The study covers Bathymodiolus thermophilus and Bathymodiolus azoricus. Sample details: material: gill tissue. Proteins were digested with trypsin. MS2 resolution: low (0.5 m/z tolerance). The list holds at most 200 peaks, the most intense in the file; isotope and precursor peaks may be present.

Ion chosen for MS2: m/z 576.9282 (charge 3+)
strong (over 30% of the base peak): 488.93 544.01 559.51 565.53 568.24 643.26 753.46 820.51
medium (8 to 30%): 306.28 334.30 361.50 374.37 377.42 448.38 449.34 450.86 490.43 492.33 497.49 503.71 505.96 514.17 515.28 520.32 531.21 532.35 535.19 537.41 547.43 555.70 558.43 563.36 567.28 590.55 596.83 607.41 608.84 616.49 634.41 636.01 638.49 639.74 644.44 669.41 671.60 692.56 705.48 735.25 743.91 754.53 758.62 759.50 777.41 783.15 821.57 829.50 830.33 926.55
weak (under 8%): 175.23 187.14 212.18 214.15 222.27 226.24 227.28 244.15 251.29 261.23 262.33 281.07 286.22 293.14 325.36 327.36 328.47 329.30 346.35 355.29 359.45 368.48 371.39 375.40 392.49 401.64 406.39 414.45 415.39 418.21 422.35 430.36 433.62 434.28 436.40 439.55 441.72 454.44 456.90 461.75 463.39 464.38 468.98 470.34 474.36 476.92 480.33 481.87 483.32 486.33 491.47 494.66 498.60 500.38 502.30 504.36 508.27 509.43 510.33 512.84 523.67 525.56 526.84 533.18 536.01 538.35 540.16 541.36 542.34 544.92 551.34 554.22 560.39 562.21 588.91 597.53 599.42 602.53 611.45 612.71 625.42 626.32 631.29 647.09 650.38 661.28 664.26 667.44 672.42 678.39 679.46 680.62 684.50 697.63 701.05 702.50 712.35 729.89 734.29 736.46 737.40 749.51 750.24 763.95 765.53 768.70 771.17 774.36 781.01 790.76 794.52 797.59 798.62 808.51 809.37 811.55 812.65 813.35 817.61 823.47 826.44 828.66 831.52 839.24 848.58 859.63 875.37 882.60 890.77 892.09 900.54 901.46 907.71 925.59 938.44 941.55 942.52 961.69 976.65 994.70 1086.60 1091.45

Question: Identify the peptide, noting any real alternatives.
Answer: VNNWEWM(ox)DTYLNK
Probability correct: 0.99

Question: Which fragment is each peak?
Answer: 544.01 (y8^2+), 488.93 (b7^2+), 753.46 (y6), 643.26 (b5), 450.86 (y7^2+), 520.32 (y4-17), 514.17 (b4), 377.42 (y6^2+), 644.44 (b5 M+1), 829.50 (b6), 638.49 (y5), 758.62 (y11^2+), 374.37 (y3), 596.83 (b9^2+), 537.41 (y4 or b8-18^2+), 754.53 (y6 M+1), 669.41 (b10-18^2+), 214.15 (b2), 261.23 (y2), 1091.45 (b8)

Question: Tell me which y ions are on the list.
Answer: y2, y3, y5, y6, y7, y8 and y11.

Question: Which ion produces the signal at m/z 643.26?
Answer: Assignment for m/z 643.26: b5, i.e. the first 5 residues (VNNWE), charge 1+.

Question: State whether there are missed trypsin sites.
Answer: None were missed.

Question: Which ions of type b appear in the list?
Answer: b2, b4, b5, b6, b7, b8 and b9.